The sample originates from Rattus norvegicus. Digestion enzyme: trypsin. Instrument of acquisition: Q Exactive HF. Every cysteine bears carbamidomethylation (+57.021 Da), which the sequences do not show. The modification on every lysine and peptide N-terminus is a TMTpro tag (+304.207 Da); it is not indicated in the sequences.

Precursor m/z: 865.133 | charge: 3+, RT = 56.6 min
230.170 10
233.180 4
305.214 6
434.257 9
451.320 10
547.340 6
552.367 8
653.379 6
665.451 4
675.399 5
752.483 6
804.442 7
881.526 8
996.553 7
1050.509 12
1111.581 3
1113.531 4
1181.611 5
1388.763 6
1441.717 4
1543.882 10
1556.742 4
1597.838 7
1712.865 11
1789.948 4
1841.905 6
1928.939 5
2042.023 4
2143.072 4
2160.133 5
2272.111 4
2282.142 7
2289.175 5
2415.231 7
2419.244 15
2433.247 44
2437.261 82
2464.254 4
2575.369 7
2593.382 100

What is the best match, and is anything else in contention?
ELQEMDKDDESLTK (0.99)

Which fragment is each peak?
305.214: intact tag | 434.257: b1 | 451.320: y1 | 547.340: b2 | 552.367: y2 | 665.451: y3 | 675.399: b3 | 752.483: y4 | 804.442: b4 | 881.526: y5 | 996.553: y6 | 1050.509: b6 | 1111.581: y7 | 1543.882: y8 | 1597.838: b8 | 1712.865: b9 | 1789.948: y10 | 1841.905: b10 | 1928.939: b11 | 2042.023: b12 | 2143.072: b13 | 2160.133: y13 | 2593.382: p

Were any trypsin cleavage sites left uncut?
Number missed: 1, directly after K7.

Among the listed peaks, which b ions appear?
b1, b2, b3, b4, b6, b8, b9, b10, b11, b12 and b13.